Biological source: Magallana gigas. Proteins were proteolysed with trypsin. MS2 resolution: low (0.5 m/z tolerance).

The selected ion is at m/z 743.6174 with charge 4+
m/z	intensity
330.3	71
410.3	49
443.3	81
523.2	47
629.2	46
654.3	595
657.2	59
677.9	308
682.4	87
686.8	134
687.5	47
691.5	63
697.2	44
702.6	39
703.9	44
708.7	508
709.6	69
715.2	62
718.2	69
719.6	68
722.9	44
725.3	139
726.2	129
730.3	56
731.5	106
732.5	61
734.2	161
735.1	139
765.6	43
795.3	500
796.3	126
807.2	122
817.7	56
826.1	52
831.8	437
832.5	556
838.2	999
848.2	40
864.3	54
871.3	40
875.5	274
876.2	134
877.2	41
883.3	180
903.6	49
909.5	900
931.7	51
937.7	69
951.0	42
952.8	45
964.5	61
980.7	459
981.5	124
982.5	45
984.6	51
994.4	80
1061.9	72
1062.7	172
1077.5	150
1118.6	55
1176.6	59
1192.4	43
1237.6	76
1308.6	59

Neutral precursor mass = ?
2970.440 Da; that is (m/z − 1.00728) times 4.

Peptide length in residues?
The peptide is 26 residues long.

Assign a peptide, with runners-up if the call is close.
DMTIQFIYPNDADEHHLSLAEALVTK, 0.98

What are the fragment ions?
y(4)-NH3 or b(4)-H2O = 443.3, y(18) 3+ = 654.3, y(19) 3+ = 708.7, b(6)-H2O = 718.2, y(7) = 731.5, y(7) isotope = 732.5, y(21) 3+ = 795.3, b(22) 3+ or y(22) 3+ = 838.2, y(24) 3+ = 909.5, b(16) 2+ = 964.5, y(18) 2+ = 980.7, b(8)-H2O = 994.4, y(20) 2+ = 1118.6